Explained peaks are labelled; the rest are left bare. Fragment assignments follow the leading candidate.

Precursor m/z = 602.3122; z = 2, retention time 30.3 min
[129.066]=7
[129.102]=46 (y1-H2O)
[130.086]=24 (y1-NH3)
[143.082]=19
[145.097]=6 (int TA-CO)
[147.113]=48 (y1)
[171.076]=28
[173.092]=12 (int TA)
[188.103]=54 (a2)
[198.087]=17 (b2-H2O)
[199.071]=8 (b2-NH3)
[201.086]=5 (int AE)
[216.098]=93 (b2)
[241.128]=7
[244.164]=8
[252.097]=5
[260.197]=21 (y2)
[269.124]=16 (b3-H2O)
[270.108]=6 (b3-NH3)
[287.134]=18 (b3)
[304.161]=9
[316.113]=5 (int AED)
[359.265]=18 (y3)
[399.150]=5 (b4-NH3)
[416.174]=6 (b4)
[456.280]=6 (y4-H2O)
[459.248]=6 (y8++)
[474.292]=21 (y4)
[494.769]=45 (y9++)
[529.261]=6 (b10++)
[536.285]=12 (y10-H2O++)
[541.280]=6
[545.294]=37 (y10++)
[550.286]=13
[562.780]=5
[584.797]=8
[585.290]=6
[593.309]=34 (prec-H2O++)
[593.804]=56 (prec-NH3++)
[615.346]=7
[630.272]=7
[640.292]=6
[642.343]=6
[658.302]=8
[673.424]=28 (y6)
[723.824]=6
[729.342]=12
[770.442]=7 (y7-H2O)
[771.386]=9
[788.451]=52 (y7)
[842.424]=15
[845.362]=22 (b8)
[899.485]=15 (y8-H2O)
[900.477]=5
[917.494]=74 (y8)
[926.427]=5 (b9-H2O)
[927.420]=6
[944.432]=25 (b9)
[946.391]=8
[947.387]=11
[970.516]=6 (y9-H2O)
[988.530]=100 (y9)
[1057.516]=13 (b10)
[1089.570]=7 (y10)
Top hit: NTAEDAKDVIK
Confidence in the match: 99%
Chemical formula: C50H86N14O20
Mass error: -3.7 ppm
Cleavages seen: 9 of 10
Protein match: Ran GTPase-activating protein 1 (RANGAP1, P46060)
Position in protein: 33-43
Protein's organism: Homo sapiens
Neutral mass: 1202.610 Da
Residues whose order the peaks leave open: A6-K7

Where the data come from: Sample: Homo sapiens. The spectra were recorded with HCD fragmentation.